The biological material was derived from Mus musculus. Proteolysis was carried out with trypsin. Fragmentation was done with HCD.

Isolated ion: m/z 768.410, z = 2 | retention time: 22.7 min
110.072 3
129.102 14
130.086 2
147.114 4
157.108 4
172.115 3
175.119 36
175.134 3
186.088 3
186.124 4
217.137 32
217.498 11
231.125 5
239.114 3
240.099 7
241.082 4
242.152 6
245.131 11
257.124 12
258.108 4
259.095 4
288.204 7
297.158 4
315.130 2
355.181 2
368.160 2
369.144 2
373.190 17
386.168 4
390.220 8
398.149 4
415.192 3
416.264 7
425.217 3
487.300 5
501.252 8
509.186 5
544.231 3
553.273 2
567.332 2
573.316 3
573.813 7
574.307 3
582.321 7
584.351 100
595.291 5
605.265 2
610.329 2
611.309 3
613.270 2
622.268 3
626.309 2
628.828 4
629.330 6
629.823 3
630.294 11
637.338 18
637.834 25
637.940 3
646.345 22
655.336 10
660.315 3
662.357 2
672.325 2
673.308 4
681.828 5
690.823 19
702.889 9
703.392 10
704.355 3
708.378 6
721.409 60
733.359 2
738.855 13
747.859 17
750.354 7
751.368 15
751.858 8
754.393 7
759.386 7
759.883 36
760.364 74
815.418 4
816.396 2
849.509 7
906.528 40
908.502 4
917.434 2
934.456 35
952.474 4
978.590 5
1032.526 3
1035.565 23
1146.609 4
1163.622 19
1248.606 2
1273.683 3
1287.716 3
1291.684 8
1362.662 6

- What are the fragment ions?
  110.072 is H immonium | 157.108 is y(1)-H2O | 175.119 is y(1) | 186.124 is int. GK | 217.137 is a(2) | 240.099 is int. QE-H2O | 242.152 is int. LQ | 245.131 is b(2) | 257.124 is int. QQ | 258.108 is int. QE | 288.204 is y(2) | 297.158 is int. PAQ | 315.130 is int. QEG | 355.181 is b(3)-H2O | 373.190 is b(3) | 386.168 is int. QQE | 416.264 is y(3) | 487.300 is y(4) | 501.252 is b(4) | 567.332 is y(5)-NH3 | 573.316 is y(10)-H2O^2+ | 573.813 is y(10)-NH3^2+ | 582.321 is y(10)^2+ | 584.351 is y(5) | 613.270 is b(5)-NH3 | 630.294 is b(5) | 637.338 is y(11)-H2O^2+ | 637.834 is y(11)-NH3^2+ | 646.345 is y(11)^2+ | 702.889 is y(12)^2+ | 703.392 is y(12)^2+ isotope | 721.409 is y(6) | 759.883 is prec-NH3^2+ | 815.418 is b(7) | 849.509 is y(7) | 906.528 is y(8) | 934.456 is b(8)-H2O | 952.474 is b(8) | 1035.565 is y(9) | 1146.609 is y(10)-NH3 | 1163.622 is y(10) | 1248.606 is b(11) | 1273.683 is y(11)-H2O | 1291.684 is y(11)

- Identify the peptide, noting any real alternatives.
  MLQQEGKHPAQLR
Estimated probability: 0.99

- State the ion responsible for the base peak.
  Identity of m/z 584.351: y(5) - the last 5 residues (PAQLR), charge 1+.